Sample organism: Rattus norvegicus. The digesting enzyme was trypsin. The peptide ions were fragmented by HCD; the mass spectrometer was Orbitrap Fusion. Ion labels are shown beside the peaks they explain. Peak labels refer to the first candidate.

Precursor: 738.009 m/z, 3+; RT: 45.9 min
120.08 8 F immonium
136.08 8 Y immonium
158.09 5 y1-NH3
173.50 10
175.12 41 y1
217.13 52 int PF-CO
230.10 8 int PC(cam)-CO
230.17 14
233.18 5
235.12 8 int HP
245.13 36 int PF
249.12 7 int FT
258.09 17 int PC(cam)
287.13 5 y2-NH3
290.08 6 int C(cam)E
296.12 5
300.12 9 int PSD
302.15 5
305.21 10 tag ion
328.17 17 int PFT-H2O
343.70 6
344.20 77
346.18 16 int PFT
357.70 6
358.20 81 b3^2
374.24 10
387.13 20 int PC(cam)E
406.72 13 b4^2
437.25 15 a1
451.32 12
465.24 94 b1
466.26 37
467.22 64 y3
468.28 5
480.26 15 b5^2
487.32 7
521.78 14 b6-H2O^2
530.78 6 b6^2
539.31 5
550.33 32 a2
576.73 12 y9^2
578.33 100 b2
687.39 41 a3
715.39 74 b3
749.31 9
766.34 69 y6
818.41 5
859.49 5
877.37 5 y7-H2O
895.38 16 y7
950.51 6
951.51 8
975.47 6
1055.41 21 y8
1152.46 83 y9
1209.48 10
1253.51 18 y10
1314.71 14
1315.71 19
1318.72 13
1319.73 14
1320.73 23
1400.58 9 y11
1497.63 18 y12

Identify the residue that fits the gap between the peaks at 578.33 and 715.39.
The spacing comes out at 137.06. That corresponds to histidine (H), residue mass 137.06.

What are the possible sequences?
  (tmtpro)-C(cam)IHPFTPC(cam)EPSDYER (99%)

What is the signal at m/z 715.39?
The m/z 715.39 peak is b3, meaning the first 3 residues (CIH), charge 1+.

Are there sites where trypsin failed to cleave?
Zero.